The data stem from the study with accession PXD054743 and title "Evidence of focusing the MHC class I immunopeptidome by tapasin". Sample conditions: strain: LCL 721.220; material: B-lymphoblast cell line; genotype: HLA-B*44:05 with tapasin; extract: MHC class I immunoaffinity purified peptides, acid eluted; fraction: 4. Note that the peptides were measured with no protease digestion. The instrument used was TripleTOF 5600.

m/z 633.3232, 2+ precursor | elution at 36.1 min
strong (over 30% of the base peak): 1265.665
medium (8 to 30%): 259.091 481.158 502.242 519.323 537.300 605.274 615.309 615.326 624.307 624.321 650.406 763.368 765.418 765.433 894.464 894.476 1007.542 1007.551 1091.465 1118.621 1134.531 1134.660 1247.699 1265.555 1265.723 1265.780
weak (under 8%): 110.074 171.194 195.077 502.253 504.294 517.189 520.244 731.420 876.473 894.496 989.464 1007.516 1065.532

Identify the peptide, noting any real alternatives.
EELEDARYKL
P(correct): 0.95

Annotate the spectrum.
259.091 [b2+]; 624.321 [parent-H2O++]; 650.406 [y5+]; 765.418 [y6+]; 876.473 [y7-H2O+]; 894.464 [y7+]; 1007.551 [y8+]; 1134.531 [b9+]

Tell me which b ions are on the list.
b2 and b9.